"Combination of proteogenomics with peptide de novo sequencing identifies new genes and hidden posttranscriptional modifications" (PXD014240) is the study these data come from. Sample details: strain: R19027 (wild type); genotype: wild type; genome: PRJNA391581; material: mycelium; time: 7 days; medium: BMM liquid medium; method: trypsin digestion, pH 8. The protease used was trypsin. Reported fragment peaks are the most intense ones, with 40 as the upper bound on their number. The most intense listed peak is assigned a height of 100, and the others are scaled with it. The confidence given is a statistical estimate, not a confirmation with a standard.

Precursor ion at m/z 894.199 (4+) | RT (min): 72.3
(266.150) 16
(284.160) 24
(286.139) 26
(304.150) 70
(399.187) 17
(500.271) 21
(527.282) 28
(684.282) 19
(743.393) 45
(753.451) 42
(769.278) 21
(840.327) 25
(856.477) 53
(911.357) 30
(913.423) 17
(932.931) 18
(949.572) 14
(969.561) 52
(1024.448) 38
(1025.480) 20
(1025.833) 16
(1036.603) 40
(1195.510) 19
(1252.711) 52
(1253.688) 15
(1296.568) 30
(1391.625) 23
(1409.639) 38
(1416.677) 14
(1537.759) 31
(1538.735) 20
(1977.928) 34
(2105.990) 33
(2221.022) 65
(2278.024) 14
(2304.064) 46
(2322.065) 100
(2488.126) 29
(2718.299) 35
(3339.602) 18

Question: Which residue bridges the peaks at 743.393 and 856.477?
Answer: Taking the difference yields 113.084, in agreement with leucine or isoleucine (L/I), residue mass 113.084.

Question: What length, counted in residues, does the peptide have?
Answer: Peptide length = 33 residues.

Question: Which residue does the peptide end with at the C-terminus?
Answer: Threonine [T].

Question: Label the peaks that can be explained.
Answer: 304.15 is y(3)+; 500.27 is y(5)+; 743.39 is y(7)+; 856.48 is y(8)+; 969.56 is y(9)+; 1252.71 is y(12)+; 840.33 is b(7)+; 911.36 is b(8)+; 1024.45 is b(9)+; 1195.51 is b(11)+; 1296.57 is b(12)+; 1409.64 is b(13)+; 932.93 is b(17)++; 1977.93 is b(18)+; 2105.99 is b(19)+; 2221.02 is b(20)+; 2322.07 is b(21)+; 2718.30 is b(25)+; 286.14 is y(3)-H2O+; 1391.63 is b(13)-H2O+; 2304.06 is b(21)-H2O+; 2488.13 is b(23)-H2O+; 266.15 is internal PSV-H2O; 284.16 is internal PSV; 399.19 is internal DPVS; 684.28 is internal PDDLQD

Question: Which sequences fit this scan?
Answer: WSDDHQAALGNTLKPDDLQDTPSVLLKDPVSPT (98%)

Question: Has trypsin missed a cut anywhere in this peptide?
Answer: 1 in total, after K27.